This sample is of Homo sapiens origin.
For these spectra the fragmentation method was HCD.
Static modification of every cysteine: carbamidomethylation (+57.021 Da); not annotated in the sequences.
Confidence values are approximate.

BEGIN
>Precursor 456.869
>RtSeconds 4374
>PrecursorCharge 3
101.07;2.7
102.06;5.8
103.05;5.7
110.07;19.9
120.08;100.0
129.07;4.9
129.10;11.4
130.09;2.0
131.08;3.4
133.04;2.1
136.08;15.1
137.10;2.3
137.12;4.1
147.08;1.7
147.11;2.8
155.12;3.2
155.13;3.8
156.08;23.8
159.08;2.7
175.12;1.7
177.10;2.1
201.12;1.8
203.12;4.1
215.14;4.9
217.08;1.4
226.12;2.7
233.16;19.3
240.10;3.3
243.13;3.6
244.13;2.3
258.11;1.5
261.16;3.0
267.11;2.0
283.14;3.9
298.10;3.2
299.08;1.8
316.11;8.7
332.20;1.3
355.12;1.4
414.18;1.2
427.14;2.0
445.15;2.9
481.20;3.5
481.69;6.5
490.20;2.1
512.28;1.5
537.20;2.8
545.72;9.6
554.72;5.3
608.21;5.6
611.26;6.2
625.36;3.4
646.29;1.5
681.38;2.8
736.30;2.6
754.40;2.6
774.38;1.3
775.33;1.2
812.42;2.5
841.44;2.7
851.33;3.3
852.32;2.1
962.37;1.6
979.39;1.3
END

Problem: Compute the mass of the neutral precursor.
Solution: Using (m/z − 1.00728) × 3, the mass is 1367.585 Da.

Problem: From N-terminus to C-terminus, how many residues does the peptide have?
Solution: Peptide length = 10 residues.

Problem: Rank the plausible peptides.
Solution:
#1 FLQ(deam)QDKYECH (0.95)

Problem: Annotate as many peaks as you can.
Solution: 101.07 imm(Q), 102.06 imm(E), 110.07 imm(H), 120.08 imm(F), 133.04 imm(C(cam)), 136.08 imm(Y), 156.08 y1, 215.14 int LQ(deam)-CO, 233.16 a2, 243.13 int LQ(deam), 244.13 int DK, 258.11 int Q(deam)Q, 261.16 b2, 298.10 y2-H2O, 316.11 y2, 427.14 y3-H2O, 445.15 y3, 481.20 y7-H2O++, 481.69 y7-NH3++, 490.20 y7++, 545.72 y8-H2O++, 554.72 y8++, 608.21 y4, 611.26 y9++, 736.30 y5, 851.33 y6, 962.37 y7-NH3, 979.39 y7